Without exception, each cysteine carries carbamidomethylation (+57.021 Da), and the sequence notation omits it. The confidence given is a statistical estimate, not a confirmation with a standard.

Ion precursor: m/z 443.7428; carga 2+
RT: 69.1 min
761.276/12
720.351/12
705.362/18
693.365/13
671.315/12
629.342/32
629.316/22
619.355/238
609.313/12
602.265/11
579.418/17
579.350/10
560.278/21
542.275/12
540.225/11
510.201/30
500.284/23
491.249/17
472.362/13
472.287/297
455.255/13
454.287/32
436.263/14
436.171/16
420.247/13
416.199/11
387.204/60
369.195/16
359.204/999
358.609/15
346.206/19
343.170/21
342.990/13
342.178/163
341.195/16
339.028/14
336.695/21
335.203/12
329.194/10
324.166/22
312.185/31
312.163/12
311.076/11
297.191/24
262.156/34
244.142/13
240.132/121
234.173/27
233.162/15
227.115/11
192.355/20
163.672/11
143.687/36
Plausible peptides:
1. [Gln->pyro-Glu]-QGVFLPSR [99%]
Mods: cyclisation to pyroglutamate on the N-terminus
Elemental formula: C41H63N11O11
Calculated monoisotopic mass: 885.4709 Da
Precursor mass error: +0.2 ppm
Share of listed intensity explained: 70%
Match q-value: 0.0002
Organism: Schizosaccharomyces pombe
Measured neutral mass: 885.471 Da
Order taken from the database: Q1-V3, S7-R8
Annotation: 262.16 [y2+] | 359.20 [y3+] | 472.29 [y4+] | 619.36 [y5+] | 244.14 [y2-H2O+] | 341.20 [y3-H2O+] | 342.18 [y3-NH3+] | 455.26 [y4-NH3+] | 240.13 [a3+]

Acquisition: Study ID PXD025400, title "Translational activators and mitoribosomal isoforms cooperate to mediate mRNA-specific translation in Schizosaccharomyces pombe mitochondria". The sample material stems from Schizosaccharomyces pombe 927. Sample conditions: material: mitochondria; extract: anti-cMyc immunoprecipitate. Peptides were generated by digestion with trypsin. Spectra were acquired on timsTOF Pro.